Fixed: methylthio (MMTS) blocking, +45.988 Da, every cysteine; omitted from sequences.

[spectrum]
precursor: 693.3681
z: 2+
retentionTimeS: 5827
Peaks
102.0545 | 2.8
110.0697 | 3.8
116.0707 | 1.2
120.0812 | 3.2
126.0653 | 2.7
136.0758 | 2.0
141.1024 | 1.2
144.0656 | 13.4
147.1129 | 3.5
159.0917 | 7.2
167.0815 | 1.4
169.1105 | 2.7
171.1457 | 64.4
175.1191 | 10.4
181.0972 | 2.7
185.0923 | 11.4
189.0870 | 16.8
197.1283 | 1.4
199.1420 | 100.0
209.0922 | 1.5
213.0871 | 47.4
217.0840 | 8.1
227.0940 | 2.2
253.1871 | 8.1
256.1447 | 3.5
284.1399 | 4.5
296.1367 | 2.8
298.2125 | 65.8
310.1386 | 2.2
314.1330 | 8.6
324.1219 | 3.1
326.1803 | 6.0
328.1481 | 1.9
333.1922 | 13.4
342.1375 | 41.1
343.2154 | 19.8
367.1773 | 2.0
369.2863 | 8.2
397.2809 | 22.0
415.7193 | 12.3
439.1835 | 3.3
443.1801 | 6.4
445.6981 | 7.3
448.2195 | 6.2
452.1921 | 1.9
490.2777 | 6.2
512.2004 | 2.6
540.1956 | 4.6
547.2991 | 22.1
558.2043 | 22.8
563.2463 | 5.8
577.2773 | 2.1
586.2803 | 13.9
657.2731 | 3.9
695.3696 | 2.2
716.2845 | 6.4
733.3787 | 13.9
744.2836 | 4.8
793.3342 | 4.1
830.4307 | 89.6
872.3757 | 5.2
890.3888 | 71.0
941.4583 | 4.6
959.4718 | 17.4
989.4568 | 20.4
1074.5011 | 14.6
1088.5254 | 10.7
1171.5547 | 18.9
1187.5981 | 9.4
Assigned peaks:
immonium E	102.0545
y(1)	147.1129
immonium W	159.0917
b(2)	199.1420
b(3)	298.2125
PTE-H2O internal	310.1386
PTE internal	328.1481
y(2)	333.1922
a(4)	369.2863
b(4)	397.2809
PTED internal	443.1801
y(7)++	445.6981
y(3)	448.2195
PTEDD internal	558.2043
y(4)	563.2463
PTEDDW internal	744.2836
y(6)	793.3342
y(7)-H2O	872.3757
y(7)	890.3888
y(8)	989.4568
y(9)	1088.5254
y(10)	1187.5981
What it could be: {"VVVVVPTEDDWK": "near certain, 99%"}
Chemical formula: C64H100N14O20; Precursor error: -1.6 ppm; Explained intensity: 43%; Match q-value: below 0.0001; Order not shown by the fragments: T7-E8

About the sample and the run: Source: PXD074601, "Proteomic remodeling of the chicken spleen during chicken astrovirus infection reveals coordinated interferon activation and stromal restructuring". Taxon: Gallus gallus. The protease here was trypsin. Instrument | Q Exactive.